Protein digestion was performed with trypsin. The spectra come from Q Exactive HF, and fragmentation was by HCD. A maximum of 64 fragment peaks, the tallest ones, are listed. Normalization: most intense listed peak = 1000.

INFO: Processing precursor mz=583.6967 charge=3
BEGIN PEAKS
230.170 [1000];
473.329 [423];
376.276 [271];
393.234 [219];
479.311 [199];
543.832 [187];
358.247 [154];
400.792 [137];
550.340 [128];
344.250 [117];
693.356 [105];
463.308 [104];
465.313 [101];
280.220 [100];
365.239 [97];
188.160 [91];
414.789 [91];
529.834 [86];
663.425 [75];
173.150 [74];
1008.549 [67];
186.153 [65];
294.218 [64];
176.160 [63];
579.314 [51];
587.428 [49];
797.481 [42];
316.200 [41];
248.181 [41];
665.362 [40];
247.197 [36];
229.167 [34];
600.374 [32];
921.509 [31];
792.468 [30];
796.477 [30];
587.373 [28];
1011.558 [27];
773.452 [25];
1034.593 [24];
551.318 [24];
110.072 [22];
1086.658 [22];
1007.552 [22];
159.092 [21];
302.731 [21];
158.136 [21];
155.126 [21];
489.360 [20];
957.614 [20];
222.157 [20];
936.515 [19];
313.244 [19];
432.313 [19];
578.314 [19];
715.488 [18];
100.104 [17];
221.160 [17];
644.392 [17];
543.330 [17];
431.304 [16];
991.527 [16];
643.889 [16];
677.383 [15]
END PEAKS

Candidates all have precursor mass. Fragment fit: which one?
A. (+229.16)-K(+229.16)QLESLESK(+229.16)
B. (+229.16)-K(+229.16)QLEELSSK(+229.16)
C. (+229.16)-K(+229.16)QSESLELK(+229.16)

(+229.16)-K(+229.16)QLEELSSK(+229.16), listed as B. Looking at matched b and y ions, we get 13 for A, 18 for B and 7 for C.

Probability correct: 99%
Interpreted peaks:
230.17,cleaved tag
376.28,y1
479.31,b4^2
543.83,b5^2
358.25,b2^2
550.34,y3
463.31,y2
414.79,b3^2
663.43,y4
294.22,b1^2
587.43,b1
600.37,b6^2
921.51,y6
792.47,y5
1034.59,y7
1086.66,b5
957.61,b4
715.49,b2
644.39,b7^2 13C
643.89,b7^2